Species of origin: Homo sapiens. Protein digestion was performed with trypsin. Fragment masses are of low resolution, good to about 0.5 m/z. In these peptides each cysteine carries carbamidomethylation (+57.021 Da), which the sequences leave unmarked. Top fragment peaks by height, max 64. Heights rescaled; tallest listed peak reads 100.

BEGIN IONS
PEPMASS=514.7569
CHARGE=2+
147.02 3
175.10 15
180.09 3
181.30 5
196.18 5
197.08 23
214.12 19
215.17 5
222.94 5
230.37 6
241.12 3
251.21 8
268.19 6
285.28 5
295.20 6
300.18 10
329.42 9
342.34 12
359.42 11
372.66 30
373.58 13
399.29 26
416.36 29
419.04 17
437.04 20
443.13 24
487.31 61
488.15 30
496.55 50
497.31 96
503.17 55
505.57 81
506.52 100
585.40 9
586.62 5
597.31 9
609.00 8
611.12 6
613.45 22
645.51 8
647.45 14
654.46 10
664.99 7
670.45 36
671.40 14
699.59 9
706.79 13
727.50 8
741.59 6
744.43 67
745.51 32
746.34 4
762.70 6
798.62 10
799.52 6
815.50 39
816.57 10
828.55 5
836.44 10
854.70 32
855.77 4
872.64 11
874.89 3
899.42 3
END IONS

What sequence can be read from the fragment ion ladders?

For precursor m/z 514.7569 and charge 2+: neutral mass 1027.499 Da.

y series (read from the C-terminus; start 19.018, water plus a proton):
y1 175.10: +156.08 = R
y3 359.42: +184.32 = a mass that would fit A + L/I, or P + S
y4 416.36: +56.94 = G
y5 487.31: +70.95 = A
y6 647.45: +160.14 = C(+57.02)
y7 744.43: +96.98 = P
y8 815.50: +71.07 = A
From the end of the y ladder to the whole peptide (MH+): 213.01 = a mass that would fit G + R, or N + V

b fragments, read from the N-terminus, starting with one proton (1.007):
b2 214.12: +213.11 = a mass that would fit G + R, or N + V
b3 285.28: +71.16 = A
b? 613.45: +328.17 = a stretch of undetermined residues
b? 670.45: +57.00 = G
b? 854.70: +184.25 = a mass that would fit A + L/I, or P + S
Gap between the last b ion and the whole peptide (MH+, less water): 155.80 = R

Putting the steps together: [213.11 Da]APCAG[184.25 Da]R. This is not a full sequence.

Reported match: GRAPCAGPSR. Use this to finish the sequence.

GR accounts for the 213.11 gap (calc. 213.123).
PS accounts for the 184.25 gap (calc. 184.085).
Its calculated mass is 1027.498 Da, and the precursor gives 1027.499.

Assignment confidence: 99%
What each peak is: 175.10: y1; 359.42: y3; 416.36: y4; 487.31: y5; 647.45: y6; 744.43: y7; 815.50: y8; 214.12: b2; 285.28: b3; 613.45: b6; 670.45: b7; 854.70: b9; 342.34: y3-NH3; 727.50: y7-NH3; 196.18: b2-H2O; 197.08: b2-NH3; 268.19: b3-NH3; 836.44: b9-H2O; 399.29: y4-NH3 or y8-H2O^2; 505.57: precursor-H2O^2; 671.40: b7 M+1; 745.51: y7 M+1; 816.57: y8 M+1; 855.77: b9 M+1